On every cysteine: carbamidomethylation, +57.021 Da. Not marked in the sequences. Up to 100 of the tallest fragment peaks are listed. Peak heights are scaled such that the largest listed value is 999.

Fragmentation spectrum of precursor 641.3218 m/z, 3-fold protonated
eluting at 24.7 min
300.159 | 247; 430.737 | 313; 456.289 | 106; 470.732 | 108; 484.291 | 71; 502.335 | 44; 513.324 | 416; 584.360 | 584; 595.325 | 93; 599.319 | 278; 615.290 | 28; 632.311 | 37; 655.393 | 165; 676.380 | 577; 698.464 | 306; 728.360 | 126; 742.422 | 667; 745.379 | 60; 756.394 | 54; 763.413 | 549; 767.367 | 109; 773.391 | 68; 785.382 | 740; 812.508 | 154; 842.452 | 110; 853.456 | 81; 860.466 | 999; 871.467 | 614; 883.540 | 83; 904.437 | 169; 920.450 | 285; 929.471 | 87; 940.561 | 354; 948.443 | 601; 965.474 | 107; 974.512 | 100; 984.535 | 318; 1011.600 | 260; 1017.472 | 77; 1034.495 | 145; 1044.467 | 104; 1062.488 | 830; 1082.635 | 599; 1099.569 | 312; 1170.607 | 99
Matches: {"ERVVDEGYNPSYGARPL": "99%"}
Modified residues: none; Monoisotopic mass: 1920.9330 Da; Precursor error: +5.5 ppm; Share of listed intensity explained: 51%; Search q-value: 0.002; Peptide ends: one end was not made by the enzyme; Order taken from the database: E1-V4, Y12-G13, A14-L17
Interpreted peaks: 456.289 [y4] | 676.380 [y6] | 763.413 [y7] | 860.466 [y8] | 430.737 [y8++] | 974.512 [y9] | 484.291 [b4] | 599.319 [b5] | 300.159 [b5++] | 728.360 [b6] | 785.382 [b7] | 948.443 [b8] | 1062.488 [b9] | 842.452 [y8-H2O] | 767.367 [b7-H2O] | 1044.467 [b9-H2O] | 920.450 [a8] | 1034.495 [a9]

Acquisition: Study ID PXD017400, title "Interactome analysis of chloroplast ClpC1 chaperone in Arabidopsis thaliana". Source species: Arabidopsis thaliana. Sample details: material: rosette leaf, StrepTactin affinity eluate. Peptides were produced with trypsin as the protease. Instrument = Q Exactive.